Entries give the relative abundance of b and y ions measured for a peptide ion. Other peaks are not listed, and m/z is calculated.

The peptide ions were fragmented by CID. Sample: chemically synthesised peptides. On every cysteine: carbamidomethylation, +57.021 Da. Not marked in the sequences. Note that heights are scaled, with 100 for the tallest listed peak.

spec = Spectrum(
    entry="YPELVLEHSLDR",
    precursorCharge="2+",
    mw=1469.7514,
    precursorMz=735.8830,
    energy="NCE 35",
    mz=[261.123,290.146,378.685,390.166,403.230,435.227,484.762,490.262,491.256,503.250,534.772,541.304,602.318,605.825,627.321,648.827,654.351,715.403,756.363,844.445,869.448,968.516,981.504,1068.536,1081.600,1181.620,1210.643,1296.647,1307.695],
    intensity=[6,2,1,14,4,2,4,24,3,14,1,9,22,13,49,1,75,15,49,14,100,60,14,3,29,3,21,18,1],
    ann=["b2+","y2+","y6++","b3+","y3+","y7++","y8++","y4+","b8++","b4+","b9++","y9++","b5+","y10++","y5+","b11++","y11++","b6+","y6+","b7+","y7+","y8+","b8+","b9+","y9+","b10+","y10+","b11+","y11+"]
)

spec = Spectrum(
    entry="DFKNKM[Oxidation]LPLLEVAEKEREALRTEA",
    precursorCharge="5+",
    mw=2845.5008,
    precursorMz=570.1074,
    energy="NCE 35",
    mz=[196.102,219.098,253.124,263.103,295.169,298.490,317.171,320.145,358.856,368.535,391.198,395.209,401.554,444.569,447.231,449.244,473.259,476.246,482.267,495.758,505.241,544.285,548.960,552.299,581.979,589.330,591.659,601.828,608.842,619.674,633.336,634.673,660.367,666.349,673.363,701.868,722.897,729.721,738.731,751.402,753.400,758.416,780.371,781.430,789.410,815.923,819.444,843.128,862.142,872.465,893.455,919.825,929.007,945.511,951.506,977.534,990.508,1029.556,1034.076,1074.554,1103.592,1107.594,1171.641,1202.649,1216.676,1345.718,1366.244],
    intensity=[1,1,1,7,1,1,2,1,5,2,6,1,8,5,11,3,7,5,4,7,8,13,20,33,30,4,3,22,9,20,22,9,8,62,46,100,8,9,12,48,6,3,3,6,5,42,5,1,1,24,6,1,12,1,1,9,1,1,1,1,1,1,1,1,1,1,1],
    ann=["b3++","y2+","b4++","b2+","y5++","b7+++","b5++","y3+","y9+++","b9+++","b3+","y7++","y10+++","y11+++","b7++","b11+++","y8++","y4+","b12+++","b8++","b4+","y14+++","b14+++","b9++","y15+++","y5+","b15+++","y10++","b10++","y16+++","b5+","b16+++","y6+","y11++","b11++","y12++","b12++","b18+++","y19+++","y13++","b19+++","b13++","b6+","y20+++","y7+","y14++","y21+++","b21+++","y22+++","y15++","b7+","b23+++","y16++","y8+","b16++","y17++","b8+","b17++","y18++","y9+","b9+","y19++","y20++","y10+","b10+","b11+","y23++"]
)

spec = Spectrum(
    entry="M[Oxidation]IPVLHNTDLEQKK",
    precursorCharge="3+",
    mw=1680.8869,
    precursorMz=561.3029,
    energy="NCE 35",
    mz=[202.137,261.127,275.208,323.200,354.199,358.180,380.714,403.266,411.221,431.237,457.248,461.744,488.259,519.258,532.309,556.788,570.332,575.800,613.330,640.321,645.393,662.865,704.350,707.391,711.391,760.420,767.933,768.398,821.434,861.468,922.482,975.511,1037.508,1112.569,1150.593,1225.654,1279.635,1407.694],
    intensity=[1,5,1,1,1,1,1,1,1,1,1,1,1,1,1,1,1,1,1,1,1,1,1,1,100,1,1,1,1,1,1,1,1,1,1,1,1,1],
    ann=["y3++","b2+","y2+","y5++","b6++","b3+","y6++","y3+","b7++","y7++","b4+","b8++","y8++","b9++","y4+","y9++","b5+","b10++","y10++","b11++","y5+","y11++","b12++","b6+","y12++","y6+","y13++","b13++","b7+","y7+","b8+","y8+","b9+","y9+","b10+","y10+","b11+","b12+"]
)

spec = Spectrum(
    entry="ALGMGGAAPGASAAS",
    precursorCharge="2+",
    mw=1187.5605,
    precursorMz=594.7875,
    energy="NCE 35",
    mz=[177.087,185.128,242.150,248.124,335.156,373.190,406.193,430.212,463.215,487.233,558.270,560.267,629.308,631.305,702.342,726.360,759.363,783.382,816.385,854.419,941.451,947.425,1004.447,1012.488,1083.525,1117.531],
    intensity=[2,4,4,3,5,14,5,9,27,12,48,100,80,23,8,12,11,5,15,12,7,3,6,25,5,1],
    ann=["y2+","b2+","b3+","y3+","y4+","b4+","y5+","b5+","y6+","b6+","b7+","y7+","b8+","y8+","y9+","b9+","y10+","b10+","y11+","b11+","b12+","y12+","y13+","b13+","b14+","y14+"]
)

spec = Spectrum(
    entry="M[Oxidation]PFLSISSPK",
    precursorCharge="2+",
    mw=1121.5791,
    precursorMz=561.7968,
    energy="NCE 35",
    mz=[244.166,245.095,266.160,309.676,331.198,366.219,392.164,418.230,439.753,488.279,505.248,531.314,592.280,618.346,705.364,731.430,792.396,878.498,879.428,975.551,976.481],
    intensity=[11,21,1,1,18,1,18,23,5,12,21,21,4,100,2,54,6,68,28,21,10],
    ann=["y2+","b2+","y5++","y6++","y3+","y7++","b3+","y4+","y8++","y9++","b4+","y5+","b5+","y6+","b6+","y7+","b7+","y8+","b8+","y9+","b9+"]
)

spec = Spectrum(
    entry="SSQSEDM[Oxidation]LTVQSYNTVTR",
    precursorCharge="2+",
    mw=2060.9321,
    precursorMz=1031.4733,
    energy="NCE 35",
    mz=[303.130,375.235,390.162,476.283,519.205,534.278,584.801,590.326,634.231,641.344,753.389,772.375,781.267,836.896,840.421,880.412,894.351,944.441,968.480,995.399,1067.548,1094.467,1168.596,1222.526,1281.680,1309.558,1428.715,1472.621,1543.742,1586.664,1672.785,1687.712,1759.817,1786.780,1887.828,1887.875],
    intensity=[1,6,1,7,2,1,1,19,5,1,18,2,3,2,52,5,14,10,100,17,40,16,46,14,11,9,8,5,11,4,4,3,3,5,4,4],
    ann=["b3+","y3+","b4+","y4+","b5+","y9++","y10++","y5+","b6+","y11++","y6+","y13++","b7+","y14++","y7+","y15++","b8+","y16++","y8+","b9+","y9+","b10+","y10+","b11+","y11+","b12+","y12+","b13+","y13+","b14+","y14+","b15+","y15+","b16+","b17+","y16+"]
)